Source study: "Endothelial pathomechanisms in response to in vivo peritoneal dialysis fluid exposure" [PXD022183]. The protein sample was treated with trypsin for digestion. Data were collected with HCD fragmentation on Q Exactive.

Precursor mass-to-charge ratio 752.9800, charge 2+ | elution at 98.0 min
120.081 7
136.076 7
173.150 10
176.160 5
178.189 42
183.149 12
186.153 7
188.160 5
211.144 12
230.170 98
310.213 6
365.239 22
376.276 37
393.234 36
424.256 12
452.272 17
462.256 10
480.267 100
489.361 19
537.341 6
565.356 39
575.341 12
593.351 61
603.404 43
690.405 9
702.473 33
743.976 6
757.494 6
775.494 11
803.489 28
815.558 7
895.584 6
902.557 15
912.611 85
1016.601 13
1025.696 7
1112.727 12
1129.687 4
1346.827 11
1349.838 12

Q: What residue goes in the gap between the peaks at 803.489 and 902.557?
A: It works out to 99.068, which fits valine (V) (residue mass 99.068).

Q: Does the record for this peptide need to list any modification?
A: Yes. To be listed: a TMT 6/10/11-plex tag on the N-terminus and a TMT 6/10/11-plex tag on K9.

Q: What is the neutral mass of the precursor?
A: (m/z − 1.00728) × 2 = 1503.945 Da.

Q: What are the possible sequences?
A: [TMT6plex]-YSLPIVNLK[TMT6plex]
How sure: 99%
Close rivals: none close

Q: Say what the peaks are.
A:
136.076	immonium Y
183.149	LP-CO internal
211.144	LP internal
230.170	whole tag
310.213	PIV internal
365.239	a1
376.276	y1
393.234	b1
424.256	PIVN internal
452.272	a2
462.256	b2-H2O
480.267	b2
489.361	y2
537.341	PIVNL internal
565.356	a3
575.341	b3-H2O
593.351	b3
603.404	y3
690.405	b4
702.473	y4
743.976	prec-H2O^2
775.494	a5
803.489	b5
815.558	y5
895.584	y6-NH3
902.557	b6
912.611	y6
1016.601	b7
1025.696	y7
1112.727	y8
1129.687	b8